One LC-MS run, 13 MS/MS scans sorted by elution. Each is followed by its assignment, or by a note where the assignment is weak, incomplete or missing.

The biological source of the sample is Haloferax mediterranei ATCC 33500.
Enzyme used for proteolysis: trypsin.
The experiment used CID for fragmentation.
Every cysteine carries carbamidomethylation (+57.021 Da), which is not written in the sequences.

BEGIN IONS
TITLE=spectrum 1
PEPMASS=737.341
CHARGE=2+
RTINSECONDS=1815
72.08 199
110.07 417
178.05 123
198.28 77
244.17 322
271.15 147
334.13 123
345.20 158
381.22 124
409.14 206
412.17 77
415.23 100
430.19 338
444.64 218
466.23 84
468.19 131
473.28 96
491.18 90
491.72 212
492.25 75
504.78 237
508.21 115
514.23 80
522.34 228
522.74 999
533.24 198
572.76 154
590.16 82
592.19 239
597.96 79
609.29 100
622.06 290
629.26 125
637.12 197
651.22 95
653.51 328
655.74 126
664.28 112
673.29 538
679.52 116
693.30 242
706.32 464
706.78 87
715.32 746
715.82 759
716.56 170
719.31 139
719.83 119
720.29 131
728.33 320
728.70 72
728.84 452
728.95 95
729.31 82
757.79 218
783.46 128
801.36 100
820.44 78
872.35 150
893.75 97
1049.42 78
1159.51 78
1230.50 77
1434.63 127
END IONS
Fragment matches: -
Rank 1: unknown

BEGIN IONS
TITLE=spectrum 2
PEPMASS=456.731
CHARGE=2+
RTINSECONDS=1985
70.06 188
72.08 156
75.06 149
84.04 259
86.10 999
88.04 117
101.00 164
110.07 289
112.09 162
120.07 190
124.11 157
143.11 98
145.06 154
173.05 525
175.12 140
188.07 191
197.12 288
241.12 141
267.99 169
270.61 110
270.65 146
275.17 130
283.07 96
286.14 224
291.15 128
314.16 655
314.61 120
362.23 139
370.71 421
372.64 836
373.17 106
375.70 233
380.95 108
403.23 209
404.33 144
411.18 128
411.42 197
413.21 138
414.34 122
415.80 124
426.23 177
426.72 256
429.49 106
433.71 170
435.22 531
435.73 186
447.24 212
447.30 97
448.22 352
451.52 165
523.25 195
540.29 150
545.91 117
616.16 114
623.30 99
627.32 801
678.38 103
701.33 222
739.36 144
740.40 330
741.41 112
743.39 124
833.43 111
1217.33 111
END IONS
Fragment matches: 84.04 is E-H2O immonium; 86.10 is L/I immonium; 110.07 is H immonium; 112.09 is R-NH3 immonium; 145.06 is a1; 173.05 is b1; 175.12 is y1; 270.65 is y4 2+; 286.14 is b2; 314.16 is y5 2+; 370.71 is y6 2+; 373.17 is b3; 403.23 is y3; 448.22 is parent-NH3 2+; 540.29 is y4; 627.32 is y5; 740.40 is y6
Rank 1: [+43.0058]-ELSHIDR (probable, 90%)
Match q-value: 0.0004
Taxon: Haloferax mediterranei

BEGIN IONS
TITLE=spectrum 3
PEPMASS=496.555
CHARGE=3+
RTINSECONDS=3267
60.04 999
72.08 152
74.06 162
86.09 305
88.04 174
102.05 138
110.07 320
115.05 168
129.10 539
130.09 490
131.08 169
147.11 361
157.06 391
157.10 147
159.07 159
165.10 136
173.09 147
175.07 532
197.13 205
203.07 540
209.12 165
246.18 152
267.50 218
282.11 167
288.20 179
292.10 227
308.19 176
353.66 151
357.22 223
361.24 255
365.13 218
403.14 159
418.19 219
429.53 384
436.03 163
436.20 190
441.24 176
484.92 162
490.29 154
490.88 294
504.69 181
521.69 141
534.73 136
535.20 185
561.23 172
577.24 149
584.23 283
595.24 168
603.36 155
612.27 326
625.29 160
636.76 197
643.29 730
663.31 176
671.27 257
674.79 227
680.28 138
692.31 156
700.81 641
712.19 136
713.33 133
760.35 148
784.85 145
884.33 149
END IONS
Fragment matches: 60.04 is a1; 72.08 is V immonium; 74.06 is y1 2+; 86.09 is L/I immonium; 88.04 is D immonium; 102.05 is E immonium; 129.10 is y1-H2O; 130.09 is y1-NH3; 147.11 is y1; 175.07 is a2; 203.07 is b2; 361.24 is y3; 403.14 is b4; 436.20 is y7 2+; 490.29 is y4; 490.88 is parent-NH3 3+; 534.73 is y9-NH3 2+; 603.36 is y5; 643.29 is y11 2+; 692.31 is y12-NH3 2+; 700.81 is y12 2+
Rank 1: SDAEVDTELETLK, carrying a calcium ion in place of two protons (+37.947 Da) at an undetermined site (probable, 90%)
Taxon: Haloferax mediterranei

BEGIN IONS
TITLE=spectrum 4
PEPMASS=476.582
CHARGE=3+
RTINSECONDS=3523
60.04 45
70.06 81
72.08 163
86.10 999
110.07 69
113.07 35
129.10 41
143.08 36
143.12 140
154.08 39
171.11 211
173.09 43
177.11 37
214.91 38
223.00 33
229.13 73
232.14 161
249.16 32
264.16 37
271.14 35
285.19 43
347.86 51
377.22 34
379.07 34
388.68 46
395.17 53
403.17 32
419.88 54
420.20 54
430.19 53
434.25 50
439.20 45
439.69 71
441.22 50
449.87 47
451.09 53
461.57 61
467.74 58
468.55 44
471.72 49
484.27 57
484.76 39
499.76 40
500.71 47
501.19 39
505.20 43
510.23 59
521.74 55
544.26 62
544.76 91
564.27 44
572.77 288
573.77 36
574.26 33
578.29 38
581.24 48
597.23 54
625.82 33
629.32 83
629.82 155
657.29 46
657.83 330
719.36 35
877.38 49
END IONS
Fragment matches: 70.06 is P immonium; 86.10 is L/I immonium; 110.07 is H immonium; 143.12 is a2; 171.11 is b2; 232.14 is y2; 430.19 is y7-H2O 2+; 439.20 is y7 2+; 510.23 is y4; 544.26 is y9 2+; 564.27 is y10-NH3 2+; 572.77 is y10 2+; 578.29 is int. PLHT[+27.9949]T; 629.32 is y11 2+; 657.83 is y12 2+; 877.38 is y7
Rank 1: LGLGPLHT[+27.9949]TYDGR (uncertain, 45%) or LGLGPLHTT[+27.9949]YDGR (uncertain, 45%)
Same sequence; the site is what is uncertain.
Taxon: Haloferax mediterranei

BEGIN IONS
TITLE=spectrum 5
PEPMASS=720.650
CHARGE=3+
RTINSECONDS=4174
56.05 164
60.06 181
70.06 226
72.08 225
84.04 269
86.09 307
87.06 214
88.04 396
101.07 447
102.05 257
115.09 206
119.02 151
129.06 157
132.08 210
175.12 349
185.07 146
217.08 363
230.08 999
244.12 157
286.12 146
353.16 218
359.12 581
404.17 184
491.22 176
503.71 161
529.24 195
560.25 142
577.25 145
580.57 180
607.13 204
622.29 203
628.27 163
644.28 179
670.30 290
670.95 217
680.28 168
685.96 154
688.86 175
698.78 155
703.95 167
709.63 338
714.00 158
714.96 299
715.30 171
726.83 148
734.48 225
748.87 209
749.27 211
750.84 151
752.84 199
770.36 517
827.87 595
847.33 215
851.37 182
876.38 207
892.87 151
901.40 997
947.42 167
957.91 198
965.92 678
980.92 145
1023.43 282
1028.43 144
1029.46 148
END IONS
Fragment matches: 84.04 is E-H2O immonium; 86.09 is L/I immonium; 87.06 is a1; 102.05 is E immonium; 175.12 is y1; 230.08 is b2; 353.16 is y6 2+; 359.12 is b3; 529.24 is y10-H2O 2+; 577.25 is y5; 670.30 is y12 2+; 714.96 is parent-NH3 3+; 726.83 is y13 2+; 770.36 is y14 2+; 827.87 is y15 2+; 876.38 is y8; 892.87 is y16-NH3 2+; 901.40 is y16 2+; 947.42 is y9; 965.92 is y17 2+; 1023.43 is y18 2+
Rank 1: NDEFDSLLEQAGNQSGEER with a sodium ion in place of a proton (+21.982 Da); the site is not settled (probable, 90%)
Taxon: Haloferax mediterranei

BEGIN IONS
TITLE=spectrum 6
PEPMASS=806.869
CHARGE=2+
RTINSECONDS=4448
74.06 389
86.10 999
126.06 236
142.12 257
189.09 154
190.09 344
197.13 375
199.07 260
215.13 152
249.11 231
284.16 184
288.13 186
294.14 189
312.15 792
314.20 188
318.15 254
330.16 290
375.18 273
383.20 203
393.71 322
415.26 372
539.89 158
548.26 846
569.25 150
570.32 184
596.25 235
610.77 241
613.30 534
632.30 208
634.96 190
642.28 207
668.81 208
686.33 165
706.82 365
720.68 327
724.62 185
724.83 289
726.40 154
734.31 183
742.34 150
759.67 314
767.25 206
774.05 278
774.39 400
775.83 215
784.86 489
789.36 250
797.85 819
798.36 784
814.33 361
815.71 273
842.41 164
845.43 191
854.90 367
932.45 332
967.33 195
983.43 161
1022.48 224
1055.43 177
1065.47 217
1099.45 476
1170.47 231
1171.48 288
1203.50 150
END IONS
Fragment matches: 86.10 is L/I immonium; 189.09 is a2; 199.07 is b2-H2O; 249.11 is y2; 312.15 is b3-H2O; 330.16 is b3; 548.26 is y5; 686.33 is b7; 797.85 is parent-H2O 2+; 798.36 is parent-NH3 2+; 814.33 is y7; 1065.47 is b10; 1099.45 is y10; 1170.47 is y11; 1171.48 is y11 isotope
Rank 1: ESIIAGDIEVPTTTE with a calcium ion in place of two protons (+37.947 Da); the site is not settled (probable, 90%)
Taxon: Haloferax mediterranei

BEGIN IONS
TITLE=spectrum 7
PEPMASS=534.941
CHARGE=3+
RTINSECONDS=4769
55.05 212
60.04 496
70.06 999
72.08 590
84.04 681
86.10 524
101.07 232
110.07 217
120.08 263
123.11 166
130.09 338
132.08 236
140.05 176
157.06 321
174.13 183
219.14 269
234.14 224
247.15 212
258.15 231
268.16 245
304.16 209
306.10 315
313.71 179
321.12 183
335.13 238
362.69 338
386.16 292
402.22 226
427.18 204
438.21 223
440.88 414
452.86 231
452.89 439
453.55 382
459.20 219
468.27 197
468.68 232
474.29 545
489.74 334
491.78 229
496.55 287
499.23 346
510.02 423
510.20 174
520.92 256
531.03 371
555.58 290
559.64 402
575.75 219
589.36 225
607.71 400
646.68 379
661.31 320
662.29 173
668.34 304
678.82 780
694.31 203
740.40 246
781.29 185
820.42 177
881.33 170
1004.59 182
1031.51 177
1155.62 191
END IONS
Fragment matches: -
Rank 1: unassigned

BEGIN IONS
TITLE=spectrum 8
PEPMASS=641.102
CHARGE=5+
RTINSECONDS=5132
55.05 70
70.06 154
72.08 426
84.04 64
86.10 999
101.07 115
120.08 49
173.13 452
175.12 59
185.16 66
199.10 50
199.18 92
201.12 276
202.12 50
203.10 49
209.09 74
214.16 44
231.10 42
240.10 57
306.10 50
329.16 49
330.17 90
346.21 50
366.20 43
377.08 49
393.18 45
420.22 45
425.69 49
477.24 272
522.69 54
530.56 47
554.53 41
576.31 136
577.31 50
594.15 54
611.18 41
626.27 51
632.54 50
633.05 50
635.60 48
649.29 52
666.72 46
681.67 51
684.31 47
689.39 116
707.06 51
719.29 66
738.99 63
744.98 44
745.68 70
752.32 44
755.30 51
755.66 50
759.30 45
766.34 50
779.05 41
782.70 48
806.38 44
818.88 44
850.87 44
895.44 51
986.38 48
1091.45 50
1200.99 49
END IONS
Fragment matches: 70.06 is P immonium; 72.08 is V immonium; 84.04 is E-H2O immonium; 86.10 is L/I immonium; 173.13 is a2; 175.12 is y1; 201.12 is b2; 203.10 is int. TE-CO; 231.10 is int. TE; 330.17 is b3; 420.22 is y4; 477.24 is y5; 576.31 is y6; 689.39 is y7; 782.70 is y22 3+; 806.38 is y23 3+
Rank 1: TVEPTEQALEDAGYGKDDIDDVILVGGSTR, carrying a calcium ion in place of two protons (+37.947 Da) at an undetermined site (uncertain, 40%)

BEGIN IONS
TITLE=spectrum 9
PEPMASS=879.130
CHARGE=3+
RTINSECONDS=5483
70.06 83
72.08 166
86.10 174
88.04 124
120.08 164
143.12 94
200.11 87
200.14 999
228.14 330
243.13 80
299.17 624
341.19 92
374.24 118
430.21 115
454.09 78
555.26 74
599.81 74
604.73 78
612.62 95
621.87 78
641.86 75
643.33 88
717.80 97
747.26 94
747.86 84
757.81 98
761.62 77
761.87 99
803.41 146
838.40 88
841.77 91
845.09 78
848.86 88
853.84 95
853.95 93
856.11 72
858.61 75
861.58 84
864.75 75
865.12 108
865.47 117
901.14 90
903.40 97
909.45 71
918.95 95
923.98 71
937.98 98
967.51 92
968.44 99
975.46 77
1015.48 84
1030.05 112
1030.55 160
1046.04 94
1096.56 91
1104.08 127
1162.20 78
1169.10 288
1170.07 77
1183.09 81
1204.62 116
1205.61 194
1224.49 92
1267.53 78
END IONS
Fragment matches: 72.08 is V immonium; 86.10 is L/I immonium; 120.08 is F immonium; 200.14 is a2; 228.14 is b2; 243.13 is int. IE; 299.17 is b3; 430.21 is b4; 967.51 is y8; 1030.05 is y19 2+; 1030.55 is y19 2+ isotope; 1096.56 is y9; 1169.10 is y21 2+; 1204.62 is y22 2+
Rank 1: NLAMFAAAVHSK[+43.0058]AAIEEYGTELKK (outside chance, 30%)

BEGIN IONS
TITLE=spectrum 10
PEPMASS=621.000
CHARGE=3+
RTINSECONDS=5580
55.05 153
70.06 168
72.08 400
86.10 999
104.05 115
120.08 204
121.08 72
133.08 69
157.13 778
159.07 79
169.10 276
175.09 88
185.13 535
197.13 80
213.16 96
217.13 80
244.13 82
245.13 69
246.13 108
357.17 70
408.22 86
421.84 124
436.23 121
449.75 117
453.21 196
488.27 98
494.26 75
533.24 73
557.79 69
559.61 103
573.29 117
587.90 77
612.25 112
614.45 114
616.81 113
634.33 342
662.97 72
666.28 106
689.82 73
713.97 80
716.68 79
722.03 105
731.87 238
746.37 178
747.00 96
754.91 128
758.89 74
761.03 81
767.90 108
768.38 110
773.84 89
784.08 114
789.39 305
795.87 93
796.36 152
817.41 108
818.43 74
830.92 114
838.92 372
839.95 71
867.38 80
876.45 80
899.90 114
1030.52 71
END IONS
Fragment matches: -
Rank 1: no reliable match

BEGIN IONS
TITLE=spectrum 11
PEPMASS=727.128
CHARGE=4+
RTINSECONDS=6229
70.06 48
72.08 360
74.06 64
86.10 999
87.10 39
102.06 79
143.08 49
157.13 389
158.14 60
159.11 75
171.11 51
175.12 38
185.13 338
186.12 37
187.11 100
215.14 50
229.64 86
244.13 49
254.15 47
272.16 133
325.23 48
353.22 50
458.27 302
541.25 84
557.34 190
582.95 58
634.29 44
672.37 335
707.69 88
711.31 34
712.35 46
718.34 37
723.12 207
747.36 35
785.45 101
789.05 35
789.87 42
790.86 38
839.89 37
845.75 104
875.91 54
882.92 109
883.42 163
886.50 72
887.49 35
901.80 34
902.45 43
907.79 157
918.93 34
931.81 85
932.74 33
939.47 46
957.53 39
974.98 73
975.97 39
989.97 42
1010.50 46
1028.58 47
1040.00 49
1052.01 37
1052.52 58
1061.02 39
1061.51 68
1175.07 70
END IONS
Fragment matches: 70.06 is P immonium; 72.08 is V immonium; 86.10 is L/I immonium; 87.10 is L/I immonium isotope; 102.06 is E immonium; 143.08 is int. AA; 157.13 is a2; 159.11 is int. SV-CO; 175.12 is y1; 185.13 is b2; 187.11 is int. SV; 215.14 is int. IT; 229.64 is y4 2+; 244.13 is int. SVG; 254.15 is b3-H2O; 272.16 is b3; 353.22 is b4-H2O; 458.27 is y4; 557.34 is y5; 672.37 is y6; 785.45 is y7; 839.89 is y16 2+; 886.50 is y8; 957.53 is y9; 1028.58 is y10
Rank 1: LASVGITSVSGLAAADPSEIAATIDVPVSR plus a calcium ion in place of two protons (+37.947 Da), site not determined (uncertain, 40%)

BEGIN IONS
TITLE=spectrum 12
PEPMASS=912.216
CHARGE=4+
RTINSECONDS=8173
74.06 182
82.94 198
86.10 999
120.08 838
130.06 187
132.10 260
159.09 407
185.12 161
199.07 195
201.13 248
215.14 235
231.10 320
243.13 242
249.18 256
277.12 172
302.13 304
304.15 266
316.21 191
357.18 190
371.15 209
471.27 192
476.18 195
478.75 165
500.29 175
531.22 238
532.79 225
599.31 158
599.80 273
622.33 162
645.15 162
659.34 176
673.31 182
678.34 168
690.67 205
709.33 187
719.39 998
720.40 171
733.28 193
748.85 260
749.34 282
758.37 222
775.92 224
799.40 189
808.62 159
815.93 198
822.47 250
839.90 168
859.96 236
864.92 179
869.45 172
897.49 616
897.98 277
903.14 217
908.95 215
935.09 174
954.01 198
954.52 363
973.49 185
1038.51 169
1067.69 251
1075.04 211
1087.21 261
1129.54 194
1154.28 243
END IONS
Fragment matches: 74.06 is y1 2+; 86.10 is L/I immonium; 120.08 is F immonium; 159.09 is W immonium; 476.18 is b4; 622.33 is y11 2+; 719.39 is y13 2+; 733.28 is b6; 775.92 is y14 2+; 859.96 is y15-H2O 2+; 897.49 is y16 2+; 954.01 is y17 2+; 954.52 is y17 2+ isotope; 973.49 is y9-NH3
Rank 1: TMQDEQFQLDLFEIIGWIPPRPSLLDSEQAK with an M+1 precursor (uncertain, 60%)

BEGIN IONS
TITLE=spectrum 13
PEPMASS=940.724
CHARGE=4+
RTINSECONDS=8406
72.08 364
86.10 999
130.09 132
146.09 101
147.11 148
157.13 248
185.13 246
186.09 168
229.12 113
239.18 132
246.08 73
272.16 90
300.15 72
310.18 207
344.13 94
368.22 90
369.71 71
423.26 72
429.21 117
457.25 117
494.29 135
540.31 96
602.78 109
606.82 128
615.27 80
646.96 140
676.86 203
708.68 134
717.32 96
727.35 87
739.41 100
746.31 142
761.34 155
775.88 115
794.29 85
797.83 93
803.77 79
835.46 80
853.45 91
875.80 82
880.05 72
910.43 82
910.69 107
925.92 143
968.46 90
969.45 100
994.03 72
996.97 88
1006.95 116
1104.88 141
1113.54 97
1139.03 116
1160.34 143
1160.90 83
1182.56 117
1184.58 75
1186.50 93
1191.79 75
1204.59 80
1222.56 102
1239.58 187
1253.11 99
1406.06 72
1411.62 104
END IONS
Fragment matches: 72.08 is V immonium; 86.10 is L/I immonium; 130.09 is y1-NH3; 147.11 is y1; 157.13 is a2; 185.13 is b2; 186.09 is int. GQ; 272.16 is a3; 300.15 is b3; 310.18 is y2; 369.71 is y6 2+; 423.26 is y3; 429.21 is b4; 494.29 is y4; 676.86 is y12 2+; 969.45 is b17 2+; 994.03 is y19-H2O 2+; 1182.56 is y10; 1222.56 is y11-NH3; 1239.58 is y11
Rank 1: ALDEVN[+0.9840]DGFEELKEYIAGQVALIGTNDNPFALYK with an M+2 precursor (uncertain, 40%) or ALDEVNDGFEELKEYIAGQVALIGTNDNPFALYK with an M+3 precursor (outside chance, 35%) or ALDEVNDGFEELKEYIAGQVALIGTNDN[+0.9840]PFALYK with an M+2 precursor (outside chance, 15%)
Either deamidation, or the instrument picked a heavier isotope.
Taxon: Haloferax mediterranei